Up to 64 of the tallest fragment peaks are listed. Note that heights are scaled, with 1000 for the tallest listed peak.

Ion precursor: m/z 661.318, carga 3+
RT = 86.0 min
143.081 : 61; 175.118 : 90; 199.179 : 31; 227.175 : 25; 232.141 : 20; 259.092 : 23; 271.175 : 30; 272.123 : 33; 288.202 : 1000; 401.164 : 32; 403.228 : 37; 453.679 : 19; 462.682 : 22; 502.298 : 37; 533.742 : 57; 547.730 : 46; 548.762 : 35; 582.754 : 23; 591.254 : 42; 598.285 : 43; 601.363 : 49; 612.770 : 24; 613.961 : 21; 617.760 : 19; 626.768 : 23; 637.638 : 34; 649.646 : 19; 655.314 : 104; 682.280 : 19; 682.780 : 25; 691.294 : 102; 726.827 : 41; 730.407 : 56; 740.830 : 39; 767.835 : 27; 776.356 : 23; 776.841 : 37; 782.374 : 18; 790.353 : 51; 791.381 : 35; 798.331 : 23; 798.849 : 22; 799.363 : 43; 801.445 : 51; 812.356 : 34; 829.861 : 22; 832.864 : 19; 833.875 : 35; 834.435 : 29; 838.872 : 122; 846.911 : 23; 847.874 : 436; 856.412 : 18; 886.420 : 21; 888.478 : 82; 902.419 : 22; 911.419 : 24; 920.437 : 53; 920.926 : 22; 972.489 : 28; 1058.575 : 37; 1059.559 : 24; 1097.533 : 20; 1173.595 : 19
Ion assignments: 143.081 b2, 175.118 y1, 259.092 internal-EE, 271.175 y2-NH3, 272.123 b3, 288.202 y2, 401.164 b4, 403.228 y3, 453.679 b8-H2O²⁺, 462.682 b8²⁺, 502.298 y4, 547.730 b10²⁺, 591.254 b11²⁺, 601.363 y5, 613.961 y16³⁺, 617.760 b12-H2O²⁺, 626.768 b12²⁺, 637.638 y17³⁺, 655.314 precursor-H2O³⁺, 682.280 b13-H2O²⁺, 682.780 b13-NH3²⁺, 691.294 b13²⁺, 730.407 y6, 740.830 b14²⁺, 782.374 y14-H2O²⁺, 790.353 b15²⁺, 791.381 y14²⁺, 801.445 y7, 838.872 b16-H2O²⁺, 846.911 y15-H2O²⁺, 847.874 b16²⁺, 888.478 y8, 911.419 y16-H2O²⁺, 920.437 y16²⁺, 1058.575 y10
Peptide call: AAEELEKDGISAEVVDLR + a calcium ion in place of two protons (+37.947 Da) (site open)
Est. probability: 90%
Not ruled out: none
Taxon: Bacillus atrophaeus
Precursor neutral mass: 1980.932 Da

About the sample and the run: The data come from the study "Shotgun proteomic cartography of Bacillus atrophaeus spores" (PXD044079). Derived from Bacillus atrophaeus ATCC 9372. Conditions of this sample: strain: ATCC 9372; material: spores; extract: SDS-PAGE single band, trypsin digest. Peptides were produced with trypsin as the protease. MS instrument: Q Exactive HF.